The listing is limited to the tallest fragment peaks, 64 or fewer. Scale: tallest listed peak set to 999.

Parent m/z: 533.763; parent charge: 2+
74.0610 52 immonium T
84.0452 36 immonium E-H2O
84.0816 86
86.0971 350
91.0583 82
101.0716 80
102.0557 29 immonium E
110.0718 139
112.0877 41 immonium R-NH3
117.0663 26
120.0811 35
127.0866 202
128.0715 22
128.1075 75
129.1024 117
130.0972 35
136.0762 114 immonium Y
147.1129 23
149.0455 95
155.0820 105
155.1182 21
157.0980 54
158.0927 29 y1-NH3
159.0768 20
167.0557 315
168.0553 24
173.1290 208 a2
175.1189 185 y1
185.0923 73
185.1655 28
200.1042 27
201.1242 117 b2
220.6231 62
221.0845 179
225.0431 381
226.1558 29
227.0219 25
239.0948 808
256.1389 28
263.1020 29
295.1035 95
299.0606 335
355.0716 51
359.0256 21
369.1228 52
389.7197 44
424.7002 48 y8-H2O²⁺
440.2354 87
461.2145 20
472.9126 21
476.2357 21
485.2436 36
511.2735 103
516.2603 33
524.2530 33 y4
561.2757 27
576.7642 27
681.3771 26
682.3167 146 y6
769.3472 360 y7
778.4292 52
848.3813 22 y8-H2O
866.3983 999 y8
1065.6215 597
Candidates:
* VTPSGTEGYR, 0.95
Elemental formula: C45H71N13O17 | Matched intensity: 32% | Bond coverage: 5 of 9 | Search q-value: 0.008 | Observed mass: 1065.511 Da

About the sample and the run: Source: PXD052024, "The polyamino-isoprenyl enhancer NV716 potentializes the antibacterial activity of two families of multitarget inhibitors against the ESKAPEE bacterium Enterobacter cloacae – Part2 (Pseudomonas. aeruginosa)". The material is from Pseudomonas aeruginosa BWHPSA046. Recorded for this sample: strain: PAO1; material: total cell lysate; extract: streptavidin enrichment of desthiobiotin-clicked proteins. Protease for the digest: trypsin. Instrument = Q Exactive Plus. Peaks come from MaxQuant's processed lists, in which most multiply charged fragments are given as 1+.